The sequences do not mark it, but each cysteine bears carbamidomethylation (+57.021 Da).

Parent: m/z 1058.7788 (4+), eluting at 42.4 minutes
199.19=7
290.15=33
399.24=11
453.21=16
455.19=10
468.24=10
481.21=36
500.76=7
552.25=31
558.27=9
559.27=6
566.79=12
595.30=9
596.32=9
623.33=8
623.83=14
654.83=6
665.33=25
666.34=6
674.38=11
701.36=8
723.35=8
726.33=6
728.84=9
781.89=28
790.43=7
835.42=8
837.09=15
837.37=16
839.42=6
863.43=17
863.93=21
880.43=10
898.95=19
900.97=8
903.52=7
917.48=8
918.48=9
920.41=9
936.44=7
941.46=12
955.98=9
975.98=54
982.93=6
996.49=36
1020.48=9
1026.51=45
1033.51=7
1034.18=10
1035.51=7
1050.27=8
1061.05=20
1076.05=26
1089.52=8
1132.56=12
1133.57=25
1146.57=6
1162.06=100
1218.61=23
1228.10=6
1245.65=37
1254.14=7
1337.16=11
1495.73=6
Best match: ILVNAYNETNIPGYYAIGDVTPGQALAHVASAEGINCVEK [0.90]
Elemental formula: C187H291N49O61S; Precursor error: -0.8 ppm; Share of listed intensity explained: 53%; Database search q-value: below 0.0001; Order not shown by the fragments: I1-Y6, N7-E8, T9-N10, P12-Y15, P22-G23, Q24-K40
Assigned peaks:
455.19 int. GYYA
481.21 int. PGYY
552.25 int. PGYYA
665.33 int. PGYYAI
674.38 b6
898.95 y17 2+
917.48 b8
918.48 y18-H2O 2+
975.98 y19 2+
996.49 y29 3+
1026.51 y20 2+
1034.18 y30 3+
1076.05 y21 2+
1132.56 b10
1133.57 y22 2+
1162.06 y23 2+
1218.61 y24 2+
1245.65 b11
1254.14 y25 2+

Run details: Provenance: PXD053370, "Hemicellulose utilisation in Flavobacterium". The biological source of the sample is Flavobacterium sp. F52. Recorded for this sample: strain: DSM2064 (UW101); material: whole cells; medium: minimal A medium with glucose. The sample was digested using trypsin. Source instrument: Orbitrap Fusion.